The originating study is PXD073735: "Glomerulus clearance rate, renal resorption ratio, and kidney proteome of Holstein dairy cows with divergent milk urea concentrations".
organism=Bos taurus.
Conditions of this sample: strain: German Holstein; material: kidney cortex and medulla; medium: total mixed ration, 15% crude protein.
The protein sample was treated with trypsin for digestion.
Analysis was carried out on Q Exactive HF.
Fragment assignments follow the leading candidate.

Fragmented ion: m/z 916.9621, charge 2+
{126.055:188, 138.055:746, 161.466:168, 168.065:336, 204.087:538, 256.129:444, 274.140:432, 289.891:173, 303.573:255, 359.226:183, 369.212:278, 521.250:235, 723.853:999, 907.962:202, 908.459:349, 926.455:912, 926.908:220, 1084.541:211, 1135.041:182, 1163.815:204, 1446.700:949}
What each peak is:
y5 521.250
y10 926.455
y12 +SA 1084.541
y15 +PQH 1446.700
y15^2 723.853
b3 +TAT 274.140
b3-H2O 256.129
b4-H2O 369.212
p-H2O^2 907.962
p-NH3^2 908.459
First choice: TATIPQHSAPGPGPTDASK
How sure: 90%
Molecular formula: C78H125N23O28
Calculated mass: 1831.9064 Da
Share of listed intensity explained: 61%
Backbone bonds with an ion: 5 of 18